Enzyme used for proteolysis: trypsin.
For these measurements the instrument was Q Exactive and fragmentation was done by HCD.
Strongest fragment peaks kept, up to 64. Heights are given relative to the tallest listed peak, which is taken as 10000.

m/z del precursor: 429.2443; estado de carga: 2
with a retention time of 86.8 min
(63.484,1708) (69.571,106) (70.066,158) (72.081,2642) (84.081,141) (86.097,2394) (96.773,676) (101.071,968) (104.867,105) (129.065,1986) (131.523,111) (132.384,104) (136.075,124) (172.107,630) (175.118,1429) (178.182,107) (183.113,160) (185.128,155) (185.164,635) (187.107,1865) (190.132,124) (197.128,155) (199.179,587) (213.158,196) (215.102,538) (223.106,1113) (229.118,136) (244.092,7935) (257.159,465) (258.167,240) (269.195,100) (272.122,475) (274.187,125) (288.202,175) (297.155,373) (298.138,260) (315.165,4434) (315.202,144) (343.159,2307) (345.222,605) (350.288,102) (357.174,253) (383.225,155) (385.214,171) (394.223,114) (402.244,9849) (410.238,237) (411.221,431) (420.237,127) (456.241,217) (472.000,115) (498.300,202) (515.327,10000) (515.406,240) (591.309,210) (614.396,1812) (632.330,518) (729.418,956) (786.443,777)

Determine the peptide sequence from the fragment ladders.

Converting the precursor at m/z 429.2443 (2+) to neutral mass gives 856.474 Da.

y ions, from the C-terminus, starting at water plus a proton (19.018):
y1 175.118: +156.100 = R
y2 274.187: +99.069 = V
y3 345.222: +71.035 = A
y4 402.244: +57.022 = G
y5 515.327: +113.083 = L/I
y6 614.396: +99.069 = V
y7 729.418: +115.022 = D
y8 786.443: +57.025 = G
From the last y ion to the intact peptide (MH+): 71.04 = A

With a proton (1.007) as the starting point, the b ladder from the N-terminus reads:
b? 129.065: +128.058 = perhaps Q, or A + G (order unknown)
b? 244.092: +115.027 = D
b? 343.159: +99.067 = V
b? 456.241: +113.082 = L/I

Assigned peptide AGDVIGAVR, theoretical mass 856.477 Da. The mass differences alone cannot distinguish L from I.

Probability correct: 0.99
Peaks accounted for: 72.081 = immonium V, 86.097 = immonium L/I, 101.071 = a2, 129.065 = b2, 175.118 = y1, 185.164 = int(VI-CO), 187.107 = int(DV-CO), 213.158 = int(VI), 215.102 = int(DV), 244.092 = b3, 257.159 = y2-NH3, 258.167 = y5++, 272.122 = int(GDV), 274.187 = y2, 315.165 = a4, 343.159 = b4, 345.222 = y3, 385.214 = y4-NH3, 402.244 = y4, 420.237 = p-H2O++, 456.241 = b5, 498.300 = y5-NH3, 515.327 = y5, 614.396 = y6, 729.418 = y7, 786.443 = y8